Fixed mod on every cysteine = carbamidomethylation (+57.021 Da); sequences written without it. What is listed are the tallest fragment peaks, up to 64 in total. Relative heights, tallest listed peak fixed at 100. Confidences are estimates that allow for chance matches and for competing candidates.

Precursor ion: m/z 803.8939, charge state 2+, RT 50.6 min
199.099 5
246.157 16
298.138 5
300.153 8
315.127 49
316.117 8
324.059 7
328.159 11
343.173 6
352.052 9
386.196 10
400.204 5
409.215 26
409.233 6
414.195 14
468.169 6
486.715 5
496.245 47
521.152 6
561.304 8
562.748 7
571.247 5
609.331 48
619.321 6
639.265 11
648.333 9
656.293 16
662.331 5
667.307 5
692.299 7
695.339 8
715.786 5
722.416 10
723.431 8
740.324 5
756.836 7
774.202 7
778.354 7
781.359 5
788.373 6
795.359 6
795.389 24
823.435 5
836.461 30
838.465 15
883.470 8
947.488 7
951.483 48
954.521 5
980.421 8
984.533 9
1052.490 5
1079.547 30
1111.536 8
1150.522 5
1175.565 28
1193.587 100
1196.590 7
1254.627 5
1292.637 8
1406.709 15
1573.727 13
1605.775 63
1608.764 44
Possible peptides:
1. AENVNQDNLLSYAR (99%)
Monoisotopic mass: 1605.7747 Da | Precursor mass error: -0.9 ppm | Bonds covered: 11 of 13 | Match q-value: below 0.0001 | Protein: [F-actin]-monooxygenase MICAL2 (MICAL2, F1MF74) | Residues: 327-340 | Taxon: Bos taurus | Neutral mass: 1605.773 Da | Residues whose order the peaks leave open: A1-E2, A13-R14
Ions assigned: 246.157 is y2, 315.127 is b3, 328.159 is NVN internal, 409.215 is y3, 414.195 is b4, 496.245 is y4, 609.331 is y5, 639.265 is b6-17, 656.293 is b6, 695.339 is y12-17^2, 722.416 is y6, 795.389 is p-17^2, 836.461 is y7, 951.483 is y8, 980.421 is b9-18, 1079.547 is y9, 1111.536 is b10, 1175.565 is y10-18, 1193.587 is y10, 1292.637 is y11, 1406.709 is y12

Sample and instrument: Sample origin: Bos taurus. Protein cleavage by trypsin. MS instrument: timsTOF Pro.